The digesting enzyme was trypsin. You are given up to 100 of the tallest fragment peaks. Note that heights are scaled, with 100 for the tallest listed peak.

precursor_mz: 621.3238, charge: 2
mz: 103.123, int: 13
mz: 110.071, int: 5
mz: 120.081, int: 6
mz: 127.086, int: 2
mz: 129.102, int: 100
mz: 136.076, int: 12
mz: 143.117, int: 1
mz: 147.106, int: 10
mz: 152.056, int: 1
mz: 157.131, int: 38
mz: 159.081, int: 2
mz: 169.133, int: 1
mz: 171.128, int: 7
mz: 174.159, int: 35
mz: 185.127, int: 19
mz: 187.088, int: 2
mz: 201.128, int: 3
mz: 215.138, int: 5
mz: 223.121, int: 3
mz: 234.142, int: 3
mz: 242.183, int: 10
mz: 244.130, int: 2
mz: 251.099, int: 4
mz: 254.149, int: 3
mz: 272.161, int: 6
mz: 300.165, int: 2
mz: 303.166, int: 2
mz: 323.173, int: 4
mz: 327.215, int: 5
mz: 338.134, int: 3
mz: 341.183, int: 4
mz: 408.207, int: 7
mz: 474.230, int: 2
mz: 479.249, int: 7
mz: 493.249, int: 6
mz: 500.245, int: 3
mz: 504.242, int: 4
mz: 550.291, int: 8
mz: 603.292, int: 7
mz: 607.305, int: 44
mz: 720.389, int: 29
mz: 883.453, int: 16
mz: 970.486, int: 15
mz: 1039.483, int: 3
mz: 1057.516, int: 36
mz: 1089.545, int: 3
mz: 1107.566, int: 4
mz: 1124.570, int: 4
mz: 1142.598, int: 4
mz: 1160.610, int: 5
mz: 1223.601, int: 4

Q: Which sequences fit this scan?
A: ALSSYLGAASSSK (0.99)

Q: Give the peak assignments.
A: y1-H2O = 129.102, y7 = 607.305, a2 = 157.131, y11 = 1057.516, y8 = 720.389, b2 = 185.127, y9 = 883.453, y10 = 970.486, imm(Y) = 136.076, y4 = 408.207, y5 = 479.249, b3 = 272.161, b4-H2O = 341.183, b5-H2O = 504.242, int(SSY) = 338.134, y2 = 234.142, b3-H2O = 254.149, y3-H2O = 303.166